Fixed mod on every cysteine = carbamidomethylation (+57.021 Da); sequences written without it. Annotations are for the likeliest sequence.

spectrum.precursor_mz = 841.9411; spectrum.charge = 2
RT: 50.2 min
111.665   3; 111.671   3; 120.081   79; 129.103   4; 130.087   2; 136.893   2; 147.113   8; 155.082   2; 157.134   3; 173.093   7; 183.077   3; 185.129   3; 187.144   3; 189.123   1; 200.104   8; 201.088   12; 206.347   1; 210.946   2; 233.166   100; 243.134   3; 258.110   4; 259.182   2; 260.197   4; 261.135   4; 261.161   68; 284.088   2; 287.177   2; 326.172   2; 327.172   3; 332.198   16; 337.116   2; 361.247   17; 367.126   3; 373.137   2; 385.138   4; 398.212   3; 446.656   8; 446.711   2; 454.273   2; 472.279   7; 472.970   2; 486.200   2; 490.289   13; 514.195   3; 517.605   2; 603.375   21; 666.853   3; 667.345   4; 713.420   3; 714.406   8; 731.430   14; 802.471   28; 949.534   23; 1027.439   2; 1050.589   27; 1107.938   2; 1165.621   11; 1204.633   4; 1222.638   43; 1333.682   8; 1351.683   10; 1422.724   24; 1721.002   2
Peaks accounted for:
mz,ion
147.11,y1
260.20,y2
361.25,y3
490.29,y4
603.38,y5
731.43,y6
802.47,y7
949.53,y8
1050.59,y9
1165.62,y10
1222.64,y11
1351.68,y12
1422.72,y13
261.16,b2
332.20,b3
129.10,y1-H2O
130.09,y1-NH3
472.28,y4-H2O
713.42,y6-H2O
714.41,y6-NH3
1204.63,y11-H2O
1333.68,y12-H2O
667.35,y12-H2O++
233.17,a2
157.13,internal LA-CO
173.09,internal AQ[+0.9840]-CO
185.13,internal LA
200.10,internal AQ
201.09,internal AQ[+0.9840]
243.13,internal LE
258.11,internal AQ[+0.9840]G
373.14,internal AQ[+0.9840]GD
120.08,immonium F
First choice: FLAQ[+0.9840]GDTFAQLETLK
Certainty: very high, 99%
Other candidates: none
Molecular formula: C77H119N17O25
Theoretical neutral mass: 1681.8563 Da
Precursor mass error: +6.7 ppm
Bonds covered: 13 of 14
Observed mass: 1681.868 Da

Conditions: The material is from Homo sapiens. Proteolytic enzyme: trypsin. Method used for fragmentation: HCD.